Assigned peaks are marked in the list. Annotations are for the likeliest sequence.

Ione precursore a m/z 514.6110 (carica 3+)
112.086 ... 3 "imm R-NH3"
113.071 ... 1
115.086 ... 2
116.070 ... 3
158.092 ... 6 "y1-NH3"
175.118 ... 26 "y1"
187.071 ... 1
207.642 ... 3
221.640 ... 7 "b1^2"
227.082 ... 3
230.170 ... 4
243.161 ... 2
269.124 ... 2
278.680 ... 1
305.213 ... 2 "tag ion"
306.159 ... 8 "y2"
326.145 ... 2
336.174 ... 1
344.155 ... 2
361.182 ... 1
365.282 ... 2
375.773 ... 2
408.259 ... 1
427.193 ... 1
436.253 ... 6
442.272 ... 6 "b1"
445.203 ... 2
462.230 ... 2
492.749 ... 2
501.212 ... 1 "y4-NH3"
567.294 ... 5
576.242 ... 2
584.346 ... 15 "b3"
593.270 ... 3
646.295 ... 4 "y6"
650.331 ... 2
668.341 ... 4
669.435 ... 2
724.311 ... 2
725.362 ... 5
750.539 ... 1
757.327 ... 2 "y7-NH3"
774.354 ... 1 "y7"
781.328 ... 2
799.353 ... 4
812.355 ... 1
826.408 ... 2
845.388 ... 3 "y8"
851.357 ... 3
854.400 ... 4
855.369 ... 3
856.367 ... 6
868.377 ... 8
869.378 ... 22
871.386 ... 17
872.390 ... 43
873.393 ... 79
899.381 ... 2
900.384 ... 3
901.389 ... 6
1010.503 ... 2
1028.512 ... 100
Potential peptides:
1. (tmtpro)-HAAIAQGAPDMR - confident, 99%
Modifications: a TMTpro tag on the N-terminus | Monoisotopic mass: 1540.8105 Da | Mass error: +0.4 ppm | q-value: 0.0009 | Residues whose order the peaks leave open: G7-D10

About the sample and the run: Proteins were cut into peptides with trypsin. MS instrument: Orbitrap Exploris 480. Fragment m/z values are singly charged equivalents where a charge could be assigned, and as recorded otherwise.